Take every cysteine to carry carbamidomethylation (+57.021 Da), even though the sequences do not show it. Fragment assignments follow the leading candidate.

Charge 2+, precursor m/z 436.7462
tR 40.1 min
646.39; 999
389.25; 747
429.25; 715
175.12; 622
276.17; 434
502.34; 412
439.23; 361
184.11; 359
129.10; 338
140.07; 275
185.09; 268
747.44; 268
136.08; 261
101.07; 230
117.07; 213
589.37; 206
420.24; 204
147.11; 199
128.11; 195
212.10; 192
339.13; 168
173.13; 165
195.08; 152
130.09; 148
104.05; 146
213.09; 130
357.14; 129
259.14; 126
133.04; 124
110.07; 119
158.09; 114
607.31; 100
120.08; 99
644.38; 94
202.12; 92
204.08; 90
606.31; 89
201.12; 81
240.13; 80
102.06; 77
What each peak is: 175.12 y1; 158.09 y1-NH3; 644.38 y6; 201.12 a2
First choice: IDADVALR
Estimated confidence: moderate
Competing matches: -
Observed mass: 871.478 Da

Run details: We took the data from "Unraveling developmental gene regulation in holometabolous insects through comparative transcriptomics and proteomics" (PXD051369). This one is from Bombyx mori. Conditions of this sample: material: whole animal; time: pupa, day 3 post-pupation; stage: pupa. Peptides were produced with trypsin as the protease. Instrument = Orbitrap Exploris 480; fragmentation = HCD.